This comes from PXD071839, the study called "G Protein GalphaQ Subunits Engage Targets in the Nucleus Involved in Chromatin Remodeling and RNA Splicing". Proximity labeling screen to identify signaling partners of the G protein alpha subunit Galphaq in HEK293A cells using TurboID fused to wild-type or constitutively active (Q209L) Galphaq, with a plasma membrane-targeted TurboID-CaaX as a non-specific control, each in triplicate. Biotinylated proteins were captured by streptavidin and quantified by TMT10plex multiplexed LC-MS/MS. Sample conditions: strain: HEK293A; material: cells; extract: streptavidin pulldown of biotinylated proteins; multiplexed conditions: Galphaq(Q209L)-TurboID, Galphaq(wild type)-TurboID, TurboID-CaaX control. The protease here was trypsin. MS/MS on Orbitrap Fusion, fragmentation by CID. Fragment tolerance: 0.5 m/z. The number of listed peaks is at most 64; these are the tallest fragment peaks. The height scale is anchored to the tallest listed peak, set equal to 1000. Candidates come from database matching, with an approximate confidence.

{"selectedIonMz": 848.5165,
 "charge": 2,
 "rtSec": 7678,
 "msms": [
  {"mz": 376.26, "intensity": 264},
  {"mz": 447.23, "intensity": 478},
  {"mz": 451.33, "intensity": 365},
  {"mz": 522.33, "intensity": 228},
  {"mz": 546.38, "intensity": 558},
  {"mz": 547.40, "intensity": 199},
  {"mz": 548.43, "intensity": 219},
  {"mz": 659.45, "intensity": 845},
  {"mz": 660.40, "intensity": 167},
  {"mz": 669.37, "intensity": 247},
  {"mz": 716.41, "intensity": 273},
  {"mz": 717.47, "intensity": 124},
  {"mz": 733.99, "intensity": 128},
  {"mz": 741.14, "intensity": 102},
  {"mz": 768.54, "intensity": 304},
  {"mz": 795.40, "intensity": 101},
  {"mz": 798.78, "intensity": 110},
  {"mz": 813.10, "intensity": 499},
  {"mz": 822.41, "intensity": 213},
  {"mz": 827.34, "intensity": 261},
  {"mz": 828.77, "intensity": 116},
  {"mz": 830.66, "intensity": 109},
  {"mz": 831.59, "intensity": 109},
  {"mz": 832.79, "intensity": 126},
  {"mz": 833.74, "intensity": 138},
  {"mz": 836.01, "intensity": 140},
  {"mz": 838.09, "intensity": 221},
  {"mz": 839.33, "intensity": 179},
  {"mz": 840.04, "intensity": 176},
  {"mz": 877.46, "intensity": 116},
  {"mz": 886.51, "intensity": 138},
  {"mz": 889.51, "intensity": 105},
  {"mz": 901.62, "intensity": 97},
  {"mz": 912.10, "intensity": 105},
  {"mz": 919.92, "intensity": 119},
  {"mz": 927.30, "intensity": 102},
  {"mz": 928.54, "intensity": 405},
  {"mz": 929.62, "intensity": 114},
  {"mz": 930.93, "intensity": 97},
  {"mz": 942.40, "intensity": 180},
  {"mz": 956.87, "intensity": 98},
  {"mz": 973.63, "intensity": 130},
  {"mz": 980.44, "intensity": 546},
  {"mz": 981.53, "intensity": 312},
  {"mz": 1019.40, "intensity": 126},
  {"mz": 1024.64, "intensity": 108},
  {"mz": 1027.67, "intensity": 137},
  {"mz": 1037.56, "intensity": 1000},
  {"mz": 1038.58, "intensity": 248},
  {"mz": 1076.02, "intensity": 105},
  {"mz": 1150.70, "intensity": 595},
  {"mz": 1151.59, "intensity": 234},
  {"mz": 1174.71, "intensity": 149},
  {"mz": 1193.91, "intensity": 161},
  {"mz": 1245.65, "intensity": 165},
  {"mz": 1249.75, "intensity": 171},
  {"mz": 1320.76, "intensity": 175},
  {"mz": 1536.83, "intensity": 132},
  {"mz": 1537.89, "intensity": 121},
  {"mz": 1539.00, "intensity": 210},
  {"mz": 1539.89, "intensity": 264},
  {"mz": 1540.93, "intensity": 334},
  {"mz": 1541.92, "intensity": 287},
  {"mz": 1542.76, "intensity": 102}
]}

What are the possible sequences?
[+304.2071]-AAVIGPDVFAK[+304.2071] (confident)

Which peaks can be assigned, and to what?
1037.56 y(7)
659.45 b(4)
1150.70 y(8)
546.38 b(3)
980.44 y(6)
447.23 b(2)
928.54 b(7)
451.33 y(1)
981.53 y(6) isotope
768.54 y(4)
716.41 b(5)
376.26 b(1)
1038.58 y(7) isotope
669.37 y(3)
1151.59 y(8) isotope
522.33 y(2)
547.40 b(3) isotope
1320.76 y(10)
1249.75 y(9)
660.40 b(4) isotope
1245.65 b(10)
1174.71 b(9)
1027.67 b(8)
717.47 b(5) isotope
929.62 b(7) isotope
795.40 b(6)-H2O